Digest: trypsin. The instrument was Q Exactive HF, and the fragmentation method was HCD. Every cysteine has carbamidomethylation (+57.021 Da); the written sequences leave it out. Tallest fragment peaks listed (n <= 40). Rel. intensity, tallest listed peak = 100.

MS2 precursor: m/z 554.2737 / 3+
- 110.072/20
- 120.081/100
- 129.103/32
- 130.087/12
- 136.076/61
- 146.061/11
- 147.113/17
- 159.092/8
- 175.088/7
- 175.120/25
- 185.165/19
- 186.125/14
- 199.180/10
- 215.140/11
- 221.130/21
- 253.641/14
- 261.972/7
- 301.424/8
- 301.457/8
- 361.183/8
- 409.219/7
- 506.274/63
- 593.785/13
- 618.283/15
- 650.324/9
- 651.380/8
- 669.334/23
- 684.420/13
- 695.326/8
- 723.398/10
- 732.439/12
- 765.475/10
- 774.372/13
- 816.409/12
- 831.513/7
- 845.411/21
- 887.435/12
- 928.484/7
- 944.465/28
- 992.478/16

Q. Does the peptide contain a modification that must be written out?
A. Yes, oxidation on M3.

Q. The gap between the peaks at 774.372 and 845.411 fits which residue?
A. The distance between the peaks is 71.039, which fits the residue mass of alanine (A), 71.037.

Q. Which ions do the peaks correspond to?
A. 175.120 = y1; 409.219 = y3; 506.274 = y4; 253.641 = y4 2+; 669.334 = y5; 816.409 = y6; 887.435 = y7; 944.465 = y8; 618.283 = b4; 774.372 = b6; 845.411 = b7; 992.478 = b8; 928.484 = b8-CH4SO; 120.081 = immonium F; 136.076 = immonium Y; 159.092 = immonium W

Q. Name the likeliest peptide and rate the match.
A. RWM[+15.9949]QVGAFYPFSR 0.99

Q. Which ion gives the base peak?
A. m/z 120.081: immonium F, the immonium ion of phenylalanine.

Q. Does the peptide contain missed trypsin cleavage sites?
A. 1 missed: after R1.

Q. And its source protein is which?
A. Sucrase-isomaltase, intestinal (si, A0AC58HWA7), residues 635 to 647.